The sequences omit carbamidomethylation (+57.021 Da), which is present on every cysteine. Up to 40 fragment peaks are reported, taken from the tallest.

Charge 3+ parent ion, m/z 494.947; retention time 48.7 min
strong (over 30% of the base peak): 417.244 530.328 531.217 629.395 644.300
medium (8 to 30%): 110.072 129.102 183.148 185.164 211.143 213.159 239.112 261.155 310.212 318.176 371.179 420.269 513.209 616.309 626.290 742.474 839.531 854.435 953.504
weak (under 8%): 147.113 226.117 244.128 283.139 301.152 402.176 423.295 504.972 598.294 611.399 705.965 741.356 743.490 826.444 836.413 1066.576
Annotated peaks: y1 at 147.11, y2 at 261.16, y3 at 318.18, y4 at 417.24, y5 at 530.33, y6 at 629.40, y7 at 742.47, y8 at 839.53, y8++ at 420.27, b2 at 239.11, b3 at 402.18, b4 at 531.22, b5 at 644.30, b6 at 741.36, b6++ at 371.18, b7 at 854.44, b8 at 953.50, y1-H2O at 129.10, y2-NH3 at 244.13, y3-NH3 at 301.15, b4-H2O at 513.21, b5-H2O at 626.29, a5 at 616.31, a7 at 826.44, internal IP-CO at 183.15, internal LV-CO at 185.16, internal IP at 211.14, internal LV at 213.16, internal PLV at 310.21, internal IPLV at 423.30, Imm-H at 110.07
Top hit: HTYEIPLVLVGNK
Assignment confidence: confident, 99%
Modified residues: none
Calculated monoisotopic mass: 1481.8242 Da
Intensity explained: 96%
Bond coverage: 11 of 12
Protein match: GTP-binding protein Rit2 (RIT2, Q99578)
Order not shown by the fragments: H1-T2

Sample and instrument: This sample is of Homo sapiens origin. The peptides come from proteins digested with trypsin. Ion dissociation was performed by HCD.